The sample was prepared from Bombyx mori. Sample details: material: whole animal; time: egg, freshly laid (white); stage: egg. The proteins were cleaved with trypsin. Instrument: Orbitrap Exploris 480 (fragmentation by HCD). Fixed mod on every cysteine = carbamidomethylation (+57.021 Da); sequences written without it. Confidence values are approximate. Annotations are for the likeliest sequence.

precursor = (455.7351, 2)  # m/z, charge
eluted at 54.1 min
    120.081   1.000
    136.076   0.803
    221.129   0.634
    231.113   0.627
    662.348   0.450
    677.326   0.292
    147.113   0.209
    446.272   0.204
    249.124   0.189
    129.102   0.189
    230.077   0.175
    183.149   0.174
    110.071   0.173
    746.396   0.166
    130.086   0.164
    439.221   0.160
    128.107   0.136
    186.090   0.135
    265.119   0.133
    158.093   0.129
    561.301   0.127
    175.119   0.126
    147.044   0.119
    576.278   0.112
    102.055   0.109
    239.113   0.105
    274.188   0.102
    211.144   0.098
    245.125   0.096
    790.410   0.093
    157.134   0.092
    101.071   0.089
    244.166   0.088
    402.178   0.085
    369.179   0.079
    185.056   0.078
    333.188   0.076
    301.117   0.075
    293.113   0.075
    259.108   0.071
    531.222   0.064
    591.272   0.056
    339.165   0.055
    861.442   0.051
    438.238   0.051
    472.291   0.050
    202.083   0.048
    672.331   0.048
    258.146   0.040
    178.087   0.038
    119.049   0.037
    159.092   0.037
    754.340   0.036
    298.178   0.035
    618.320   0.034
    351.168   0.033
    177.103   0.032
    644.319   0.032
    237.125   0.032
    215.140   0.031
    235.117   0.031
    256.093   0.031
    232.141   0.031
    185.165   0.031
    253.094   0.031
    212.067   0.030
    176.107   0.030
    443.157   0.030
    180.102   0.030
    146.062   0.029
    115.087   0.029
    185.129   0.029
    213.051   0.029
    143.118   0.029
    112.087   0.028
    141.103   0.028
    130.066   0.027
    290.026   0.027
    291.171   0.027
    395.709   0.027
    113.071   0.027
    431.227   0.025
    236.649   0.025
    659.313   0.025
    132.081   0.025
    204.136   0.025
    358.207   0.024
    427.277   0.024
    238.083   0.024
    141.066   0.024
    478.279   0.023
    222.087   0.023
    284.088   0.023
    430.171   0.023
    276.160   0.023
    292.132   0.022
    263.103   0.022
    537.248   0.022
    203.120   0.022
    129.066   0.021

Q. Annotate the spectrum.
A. F immonium at 120.081; a2+ at 221.129; b2-H2O+ at 231.113; y6+ at 662.348; y4+ at 446.272; b2+ at 249.124; y1-NH3+ at 158.093; y5+ at 561.301; y1+ at 175.119; y3+ at 333.188; y2+ at 232.141; R-NH3 immonium at 112.087

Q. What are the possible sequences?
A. TFTDLTGR
Certainty: 99%
Other candidates: nothing close
Probable co-eluting peptide: EFDNAITHYEK (3+, m/z 456.21): y1+ at 147.113; y3+ at 439.221; y4+ at 576.278; y5+ at 677.326; y6+ at 790.410; y7+ at 861.442